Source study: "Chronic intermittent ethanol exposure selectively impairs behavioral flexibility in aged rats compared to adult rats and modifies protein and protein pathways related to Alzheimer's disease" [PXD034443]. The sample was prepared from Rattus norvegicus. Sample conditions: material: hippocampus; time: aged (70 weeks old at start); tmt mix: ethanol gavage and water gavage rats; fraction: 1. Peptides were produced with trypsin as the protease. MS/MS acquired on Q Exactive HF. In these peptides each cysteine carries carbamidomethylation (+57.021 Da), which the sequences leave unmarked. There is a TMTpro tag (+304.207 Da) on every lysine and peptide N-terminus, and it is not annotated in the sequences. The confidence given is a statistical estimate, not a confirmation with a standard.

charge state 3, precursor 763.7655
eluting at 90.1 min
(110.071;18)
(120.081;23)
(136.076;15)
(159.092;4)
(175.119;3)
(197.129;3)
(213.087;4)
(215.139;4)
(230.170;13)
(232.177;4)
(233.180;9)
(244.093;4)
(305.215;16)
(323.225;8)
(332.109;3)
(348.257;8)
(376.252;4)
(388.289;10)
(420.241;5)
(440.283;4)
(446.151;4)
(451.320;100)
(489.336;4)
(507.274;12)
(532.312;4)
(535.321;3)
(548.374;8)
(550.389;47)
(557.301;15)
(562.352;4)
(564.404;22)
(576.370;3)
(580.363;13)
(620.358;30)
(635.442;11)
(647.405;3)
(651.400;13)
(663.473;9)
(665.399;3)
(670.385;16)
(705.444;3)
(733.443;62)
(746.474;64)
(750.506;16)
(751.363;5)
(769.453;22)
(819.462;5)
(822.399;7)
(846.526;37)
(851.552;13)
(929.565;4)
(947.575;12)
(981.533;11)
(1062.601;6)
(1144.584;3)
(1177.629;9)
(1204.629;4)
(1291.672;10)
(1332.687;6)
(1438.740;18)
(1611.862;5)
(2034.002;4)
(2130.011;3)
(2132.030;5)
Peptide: SDIILTDDNFTSIVK
Estimated confidence: 0.98
PTMs: only the fixed ones
Calculated mass: 2288.2761 Da
Error: -0.6 ppm
Matched intensity: 54%
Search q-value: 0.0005
Observed mass: 2288.275 Da
Termini: one end was not made by the enzyme
Order not fixed by the main ion series: S1-D2
Explained peaks: imm(F) = 120.08; int(LT-H2O) = 197.13; int(LT) = 215.14; tag ion = 305.22; int(TDD) = 332.11; int(TDDN) = 446.15; y1 = 451.32; b2 = 507.27; y2 = 550.39; b3 = 620.36; y3 = 663.47; a4 = 705.44; b4 = 733.44; y4 = 750.51; b5 = 846.53; y5 = 851.55; b6-H2O = 929.57; b6 = 947.58; b7 = 1062.60; b8 = 1177.63; b9 = 1291.67; b10 = 1438.74